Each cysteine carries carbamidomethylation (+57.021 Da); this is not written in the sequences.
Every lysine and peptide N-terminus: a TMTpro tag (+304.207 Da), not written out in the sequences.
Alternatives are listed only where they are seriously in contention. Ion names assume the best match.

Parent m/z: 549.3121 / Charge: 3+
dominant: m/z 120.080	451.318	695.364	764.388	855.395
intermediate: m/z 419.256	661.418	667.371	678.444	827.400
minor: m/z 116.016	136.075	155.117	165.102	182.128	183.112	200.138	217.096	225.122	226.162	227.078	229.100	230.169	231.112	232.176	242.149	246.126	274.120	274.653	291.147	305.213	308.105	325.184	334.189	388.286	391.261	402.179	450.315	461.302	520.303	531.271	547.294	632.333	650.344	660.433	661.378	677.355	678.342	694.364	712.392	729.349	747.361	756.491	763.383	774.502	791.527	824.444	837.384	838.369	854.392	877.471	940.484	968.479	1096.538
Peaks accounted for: 120.08 = F immonium, 226.16 = y1 2+, 242.15 = internal LQ, 246.13 = internal CL-CO, 274.12 = internal CL, 305.21 = intact tag, 308.11 = internal FC, 391.26 = a1, 402.18 = internal CLQ, 419.26 = b1, 451.32 = y1, 520.30 = a2, 531.27 = b2-NH3, 660.43 = y3-H2O, 661.42 = y3-NH3, 667.37 = a3, 677.36 = b3-H2O, 678.34 = b3-NH3, 678.44 = y3, 695.36 = b3, 774.50 = y4-NH3, 791.53 = y4, 827.40 = a4, 837.38 = b4-H2O, 838.37 = b4-NH3, 855.40 = b4, 940.48 = a5, 968.48 = b5, 1096.54 = b6
Interpretation: NEFCLQVK (confident)
Mods: only the fixed ones
Chemical formula: C61[13C]14H122N14[15N]4O20S
Monoisotopic mass: 1644.9155 Da
Error: -0.6 ppm
Intensity explained: 75%
Bond coverage: 6 of 7
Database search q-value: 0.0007
Precursor neutral mass: 1644.914 Da
Residues whose order the peaks leave open: E2-F3

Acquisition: Proteolysis was carried out with trypsin. The instrument in this experiment was Orbitrap Exploris 480. The software merged each recognised isotope cluster into one peak at charge 1.